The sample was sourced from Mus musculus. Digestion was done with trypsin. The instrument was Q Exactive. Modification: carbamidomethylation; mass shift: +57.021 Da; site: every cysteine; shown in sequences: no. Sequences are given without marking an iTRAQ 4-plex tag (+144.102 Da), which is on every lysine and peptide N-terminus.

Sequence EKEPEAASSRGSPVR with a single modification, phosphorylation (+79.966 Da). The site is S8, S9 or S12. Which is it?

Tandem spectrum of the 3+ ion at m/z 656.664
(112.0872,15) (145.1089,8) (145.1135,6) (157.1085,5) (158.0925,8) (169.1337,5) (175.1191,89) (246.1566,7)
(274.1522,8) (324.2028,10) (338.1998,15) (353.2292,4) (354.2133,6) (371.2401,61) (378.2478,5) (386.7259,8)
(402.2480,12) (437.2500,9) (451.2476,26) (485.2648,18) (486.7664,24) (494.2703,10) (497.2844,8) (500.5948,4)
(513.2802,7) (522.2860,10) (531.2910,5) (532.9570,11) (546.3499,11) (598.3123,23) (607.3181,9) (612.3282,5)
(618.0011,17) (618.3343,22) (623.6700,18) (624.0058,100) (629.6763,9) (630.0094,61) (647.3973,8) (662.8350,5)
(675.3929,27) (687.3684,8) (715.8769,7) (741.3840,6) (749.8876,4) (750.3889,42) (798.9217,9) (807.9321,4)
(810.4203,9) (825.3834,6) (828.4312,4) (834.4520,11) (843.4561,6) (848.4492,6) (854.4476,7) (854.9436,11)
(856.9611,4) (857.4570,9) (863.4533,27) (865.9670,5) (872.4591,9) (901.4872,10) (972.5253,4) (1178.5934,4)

Take b10++ at 687.3684 and b11++ at 715.8769: this evidence fits S12 and not S9. ion(s): b10++ at 687.3684 and b11++ at 715.8769 | fits: S12 | does not fit: S8. So it is S12: EKEPEAASSRGS(ph)PVR.

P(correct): 99%
Annotation:
m/z 112.0872: Imm-R-NH3
m/z 145.1089: tag ion
m/z 157.1085: y1-H2O
m/z 158.0925: y1-NH3
m/z 175.1191: y1
m/z 246.1566: a1
m/z 274.1522: b1
m/z 338.1998: b3++
m/z 353.2292: y3-H2O
m/z 354.2133: y3-NH3
m/z 371.2401: y3
m/z 386.7259: b4++
m/z 402.2480: internal-KE
m/z 451.2476: b5++
m/z 485.2648: y10-H3PO4++
m/z 486.7664: b6++
m/z 497.2844: y5-H3PO4
m/z 513.2802: b7-H2O++
m/z 522.2860: b7++
m/z 546.3499: b2
m/z 598.3123: y12-H3PO4++
m/z 624.0058: precursor-H3PO4+++
m/z 647.3973: a3
m/z 662.8350: y13-H3PO4++
m/z 675.3929: b3
m/z 687.3684: b10++
m/z 715.8769: b11++
m/z 750.3889: b12-H3PO4++
m/z 798.9217: b13-H3PO4++
m/z 848.4492: b14-H3PO4++
m/z 901.4872: b5
m/z 972.5253: b6